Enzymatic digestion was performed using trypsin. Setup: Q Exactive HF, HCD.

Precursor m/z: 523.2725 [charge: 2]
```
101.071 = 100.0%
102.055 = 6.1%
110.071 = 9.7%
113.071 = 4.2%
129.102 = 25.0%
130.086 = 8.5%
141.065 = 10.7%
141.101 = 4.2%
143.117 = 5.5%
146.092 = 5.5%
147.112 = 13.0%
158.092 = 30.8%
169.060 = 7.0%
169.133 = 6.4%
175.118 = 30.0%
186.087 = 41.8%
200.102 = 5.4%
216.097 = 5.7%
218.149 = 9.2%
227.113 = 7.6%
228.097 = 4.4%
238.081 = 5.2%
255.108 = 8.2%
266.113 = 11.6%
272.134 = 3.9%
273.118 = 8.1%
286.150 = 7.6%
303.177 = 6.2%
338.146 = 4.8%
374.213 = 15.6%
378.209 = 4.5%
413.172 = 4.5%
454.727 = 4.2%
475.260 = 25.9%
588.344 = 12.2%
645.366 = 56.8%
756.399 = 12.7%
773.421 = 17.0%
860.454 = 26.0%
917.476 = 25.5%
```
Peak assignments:
y1 +R: 175.118
y2 +Q: 303.177
y3 +A: 374.213
y4 +T: 475.260
y5 +L: 588.344
y6 +G: 645.366
y7 +Q: 773.421
y8 +S: 860.454
y9 +G: 917.476
b2 +[+57.0215]-AG: 186.087
b3 +S: 273.118
y2-NH3: 286.150
y7-NH3: 756.399
y7-H2O++: 378.209
b3-H2O: 255.108
a1: 101.071
a2: 158.092
internal-AQ: 200.102
internal-SQ: 216.097
Proposed sequence: [+57.0215]-AGSQGLTAQR, probability 0.85; something unlisted, probability 0.15
Calculated monoisotopic mass: 1044.5312 Da
Intensity explained: 73%
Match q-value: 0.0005
Neutral mass: 1044.530 Da